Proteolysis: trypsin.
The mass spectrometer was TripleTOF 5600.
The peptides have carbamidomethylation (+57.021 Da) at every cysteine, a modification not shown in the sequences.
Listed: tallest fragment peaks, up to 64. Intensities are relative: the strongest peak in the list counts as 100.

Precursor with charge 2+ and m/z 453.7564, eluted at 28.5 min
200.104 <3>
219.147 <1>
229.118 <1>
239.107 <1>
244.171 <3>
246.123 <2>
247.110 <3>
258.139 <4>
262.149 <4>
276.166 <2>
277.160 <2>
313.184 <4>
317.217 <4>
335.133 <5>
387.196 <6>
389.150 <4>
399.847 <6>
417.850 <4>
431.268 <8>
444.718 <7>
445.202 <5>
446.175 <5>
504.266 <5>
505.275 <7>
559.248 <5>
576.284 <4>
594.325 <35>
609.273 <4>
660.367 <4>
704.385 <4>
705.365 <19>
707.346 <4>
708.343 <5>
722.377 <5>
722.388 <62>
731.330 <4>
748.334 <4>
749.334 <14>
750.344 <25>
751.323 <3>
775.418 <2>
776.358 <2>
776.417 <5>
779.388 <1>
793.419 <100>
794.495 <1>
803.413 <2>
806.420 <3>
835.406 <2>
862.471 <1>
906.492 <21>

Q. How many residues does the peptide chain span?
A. Residues: 8.

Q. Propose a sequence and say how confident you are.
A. IAQYNGIK - 0.99

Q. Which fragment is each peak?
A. 200.10 internal AQ | 313.18 b3 | 317.22 y3 | 335.13 internal YNG | 431.27 y4 | 594.33 y5 | 705.37 y6-NH3 | 722.39 y6 | 793.42 y7